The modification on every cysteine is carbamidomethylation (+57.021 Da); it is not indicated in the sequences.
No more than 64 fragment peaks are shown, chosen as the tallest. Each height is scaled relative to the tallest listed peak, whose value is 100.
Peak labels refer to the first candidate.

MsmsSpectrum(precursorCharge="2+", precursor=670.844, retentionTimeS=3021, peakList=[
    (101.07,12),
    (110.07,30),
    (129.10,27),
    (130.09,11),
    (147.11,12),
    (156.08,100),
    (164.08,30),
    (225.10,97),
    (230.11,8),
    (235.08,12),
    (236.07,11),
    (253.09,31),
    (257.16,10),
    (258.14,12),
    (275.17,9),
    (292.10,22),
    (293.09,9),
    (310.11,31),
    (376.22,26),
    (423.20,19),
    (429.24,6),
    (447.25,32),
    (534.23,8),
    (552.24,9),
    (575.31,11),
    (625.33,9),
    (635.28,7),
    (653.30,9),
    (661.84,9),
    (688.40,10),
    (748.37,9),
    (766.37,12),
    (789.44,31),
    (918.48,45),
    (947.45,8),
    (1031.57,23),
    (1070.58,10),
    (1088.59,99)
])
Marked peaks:
| m/z | ion |
|---|---|
| 101.07 | Imm-Q |
| 110.07 | Imm-H |
| 129.10 | y1-H2O |
| 130.09 | y1-NH3 |
| 147.11 | y1 |
| 225.10 | a2 |
| 230.11 | internal TQ |
| 235.08 | b2-H2O |
| 236.07 | b2-NH3 |
| 253.09 | b2 |
| 257.16 | y2-H2O |
| 258.14 | y2-NH3 |
| 275.17 | y2 |
| 292.10 | b3-H2O |
| 293.09 | b3-NH3 |
| 310.11 | b3 |
| 376.22 | y3 |
| 423.20 | b4 |
| 429.24 | y4-H2O |
| 447.25 | y4 |
| 534.23 | b5-H2O |
| 552.24 | b5 |
| 575.31 | y5 |
| 635.28 | b6-H2O |
| 661.84 | precursor-H2O++ |
| 688.40 | y6 |
| 748.37 | b7-H2O |
| 766.37 | b7 |
| 789.44 | y7 |
| 918.48 | y8 |
| 947.45 | b9-H2O |
| 1031.57 | y9 |
| 1070.58 | y10-H2O |
| 1088.59 | y10 |
Candidate peptides:
  N[Deamidated]HGLETLQATQK 0.99
PTMs: deamidation on N1
Chemical formula: C56H93N17O21
Theoretical neutral mass: 1339.6732 Da
Intensity explained: 83%
Bonds covered: 10 of 11
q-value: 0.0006
Measured neutral mass: 1339.673 Da
Residues whose order the peaks leave open: N1-H2

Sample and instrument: The digestion used trypsin. Measurements were performed with Q Exactive Plus as the instrument.